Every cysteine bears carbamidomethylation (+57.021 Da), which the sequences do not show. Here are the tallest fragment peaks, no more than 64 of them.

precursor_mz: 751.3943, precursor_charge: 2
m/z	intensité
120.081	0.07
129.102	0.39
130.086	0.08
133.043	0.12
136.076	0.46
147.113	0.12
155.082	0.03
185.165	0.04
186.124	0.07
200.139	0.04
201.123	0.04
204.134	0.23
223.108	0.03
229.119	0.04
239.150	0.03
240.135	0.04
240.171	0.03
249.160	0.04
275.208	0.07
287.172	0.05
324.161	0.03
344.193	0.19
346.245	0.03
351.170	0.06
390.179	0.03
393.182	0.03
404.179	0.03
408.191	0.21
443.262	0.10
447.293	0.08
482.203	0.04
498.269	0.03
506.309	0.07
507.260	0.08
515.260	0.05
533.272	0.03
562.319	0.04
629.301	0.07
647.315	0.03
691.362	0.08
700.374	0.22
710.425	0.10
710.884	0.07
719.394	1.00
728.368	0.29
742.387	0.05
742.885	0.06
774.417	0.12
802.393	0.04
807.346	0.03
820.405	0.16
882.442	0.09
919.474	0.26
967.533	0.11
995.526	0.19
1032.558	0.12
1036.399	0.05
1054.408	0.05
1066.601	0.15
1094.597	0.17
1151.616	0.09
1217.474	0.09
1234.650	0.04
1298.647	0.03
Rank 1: RAGTENVPGIVGM[Oxidation]GK
Est. probability: 99%
Elemental formula: C62H108N20O21S
Explained intensity: 63%
Bonds covered: 9 of 14
From protein: Cysteine desulfurase IscS (iscS, A0A1H2SK07)
Protein positions: 235-249
Precursor neutral mass: 1500.774 Da
Residues the ladder does not order: R1-E5, P8-G9
Fragment annotation:
719.394	prec-64^2
129.102	y1-18
728.368	b7
204.134	y2
700.374	a7
408.191	y4
995.526	b10
344.193	y4-64
1094.597	b11
1066.601	a11
774.417	y8
147.113	y1
967.533	a10
443.262	y5-64
882.442	b9
1151.616	b12
130.086	y1-17
507.260	y5
186.124	y2-18
629.301	b6
742.885	prec-17^2
351.170	y3
742.387	prec-18^2
287.172	y3-64
515.260	b5
1234.650	b13-64
390.179	y4-18
498.269	b10^2
1298.647	b13

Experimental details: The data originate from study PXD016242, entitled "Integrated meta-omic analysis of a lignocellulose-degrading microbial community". Experimental condition: organism: SEM1b microbial consortium (Ruminiclostridium thermocellum, Coprothermobacter proteolyticus, Methanothermobacter thermautotrophicus and others); material: cells from culture; medium: spruce cellulose medium; time: 38 h. enzyme=trypsin. Recorded with HCD fragmentation (instrument: Q Exactive).